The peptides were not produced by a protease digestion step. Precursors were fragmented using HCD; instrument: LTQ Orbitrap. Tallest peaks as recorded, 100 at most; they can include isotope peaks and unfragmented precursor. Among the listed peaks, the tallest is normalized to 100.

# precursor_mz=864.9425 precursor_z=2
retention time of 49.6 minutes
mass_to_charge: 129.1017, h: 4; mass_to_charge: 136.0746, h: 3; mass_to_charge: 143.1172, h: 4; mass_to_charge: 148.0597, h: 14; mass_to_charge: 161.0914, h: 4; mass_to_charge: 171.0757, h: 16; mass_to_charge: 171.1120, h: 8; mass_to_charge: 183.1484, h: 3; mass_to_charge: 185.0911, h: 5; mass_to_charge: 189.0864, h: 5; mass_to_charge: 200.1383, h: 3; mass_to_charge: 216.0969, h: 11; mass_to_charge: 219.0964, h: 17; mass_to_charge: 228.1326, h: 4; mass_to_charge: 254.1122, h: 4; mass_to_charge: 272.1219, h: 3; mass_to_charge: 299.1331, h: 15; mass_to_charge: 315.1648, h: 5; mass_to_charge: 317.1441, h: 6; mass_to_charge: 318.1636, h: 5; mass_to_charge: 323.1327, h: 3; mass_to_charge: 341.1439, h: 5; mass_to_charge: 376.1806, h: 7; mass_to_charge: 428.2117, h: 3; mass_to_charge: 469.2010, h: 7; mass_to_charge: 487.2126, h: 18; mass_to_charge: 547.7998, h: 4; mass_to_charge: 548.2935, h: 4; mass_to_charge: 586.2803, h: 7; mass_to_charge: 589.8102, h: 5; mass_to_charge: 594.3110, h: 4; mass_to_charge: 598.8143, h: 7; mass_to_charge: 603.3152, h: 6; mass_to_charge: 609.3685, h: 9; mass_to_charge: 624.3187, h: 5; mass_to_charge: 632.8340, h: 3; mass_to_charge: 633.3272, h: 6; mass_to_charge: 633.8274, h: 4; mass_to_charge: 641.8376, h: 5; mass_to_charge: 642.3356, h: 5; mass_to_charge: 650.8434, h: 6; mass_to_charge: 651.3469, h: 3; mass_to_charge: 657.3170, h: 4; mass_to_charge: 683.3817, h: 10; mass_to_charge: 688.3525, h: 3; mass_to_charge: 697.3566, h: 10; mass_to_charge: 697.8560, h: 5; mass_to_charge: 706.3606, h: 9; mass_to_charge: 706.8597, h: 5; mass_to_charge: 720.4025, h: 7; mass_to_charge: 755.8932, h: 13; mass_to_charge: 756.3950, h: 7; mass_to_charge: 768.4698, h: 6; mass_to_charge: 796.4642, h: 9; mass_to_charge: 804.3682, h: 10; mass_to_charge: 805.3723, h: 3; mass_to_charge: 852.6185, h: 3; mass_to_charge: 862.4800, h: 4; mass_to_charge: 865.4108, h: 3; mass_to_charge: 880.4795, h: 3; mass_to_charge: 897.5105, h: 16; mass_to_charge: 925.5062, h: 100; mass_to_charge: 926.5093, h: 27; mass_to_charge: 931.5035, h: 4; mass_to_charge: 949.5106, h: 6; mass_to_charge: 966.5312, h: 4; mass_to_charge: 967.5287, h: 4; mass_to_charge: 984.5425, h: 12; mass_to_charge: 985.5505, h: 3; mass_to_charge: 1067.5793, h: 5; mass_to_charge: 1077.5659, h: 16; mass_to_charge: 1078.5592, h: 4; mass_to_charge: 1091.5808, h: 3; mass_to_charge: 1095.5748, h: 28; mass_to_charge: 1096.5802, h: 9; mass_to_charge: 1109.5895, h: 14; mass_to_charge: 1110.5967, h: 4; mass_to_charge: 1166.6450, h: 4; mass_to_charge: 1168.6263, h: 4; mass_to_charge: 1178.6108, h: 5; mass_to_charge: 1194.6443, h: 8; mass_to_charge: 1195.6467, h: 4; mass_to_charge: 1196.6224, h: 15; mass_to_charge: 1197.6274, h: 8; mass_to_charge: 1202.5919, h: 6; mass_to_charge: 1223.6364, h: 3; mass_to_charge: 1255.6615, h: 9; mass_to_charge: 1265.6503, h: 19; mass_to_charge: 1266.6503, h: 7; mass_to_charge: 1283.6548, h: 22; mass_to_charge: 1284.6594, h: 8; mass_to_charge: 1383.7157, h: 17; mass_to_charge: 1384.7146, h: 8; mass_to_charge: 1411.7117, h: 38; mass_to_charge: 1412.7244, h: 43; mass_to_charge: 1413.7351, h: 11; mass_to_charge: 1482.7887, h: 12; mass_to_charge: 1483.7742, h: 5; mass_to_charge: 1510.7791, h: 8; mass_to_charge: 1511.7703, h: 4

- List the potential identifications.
  * STQPIRIEPSSSQVAE [0.99]

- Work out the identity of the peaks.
  143.12 int VA-CO
148.06 y1
161.09 a2
171.08 b2-H2O
171.11 int VA
185.09 int PS
189.09 b2
200.14 int QV-CO
216.10 int SQ
219.10 y2
228.13 int QV
254.11 int PSS-H2O
272.12 int PSS
299.13 b3-H2O
315.16 int SQV
317.14 b3
318.16 y3
428.21 y4-H2O
487.21 int PSSSQ
586.28 int PSSSQV
589.81 b11-H2O^2
598.81 b11^2
609.37 int PIRIE
633.33 b12-H2O^2
633.83 b12-H2O^2 isotope
683.38 b6
697.36 b13-H2O^2
697.86 b13-H2O^2 isotope
706.36 b13^2
706.86 b13^2 isotope
755.89 b14^2
756.40 b14^2 isotope
768.47 a7
796.46 b7
804.37 y8
805.37 y8 isotope
897.51 a8
925.51 b8
926.51 b8 isotope
1091.58 b10-H2O
1109.59 b10
1110.60 b10 isotope
1168.63 a11
1178.61 b11-H2O
1196.62 b11
1197.63 b11 isotope
1202.59 y11
1255.66 a12
1265.65 b12-H2O
1266.65 b12-H2O isotope
1283.65 b12
1284.66 b12 isotope
1383.72 a13
1384.71 a13 isotope
1411.71 b13
1412.72 y13
1413.74 y13 isotope
1482.79 a14
1510.78 b14
1511.77 b14 isotope

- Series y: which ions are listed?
  y1, y2, y3, y8, y11 and y13.

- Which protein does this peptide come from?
  Basement membrane-specific heparan sulfate proteoglycan core protein (HSPG2, P98160), residues 2339 to 2354.

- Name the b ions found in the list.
  b2, b3, b6, b7, b8, b10, b11, b12, b13 and b14.

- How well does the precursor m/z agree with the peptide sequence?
  +0.8 ppm, based on a calculated m/z of 864.9418.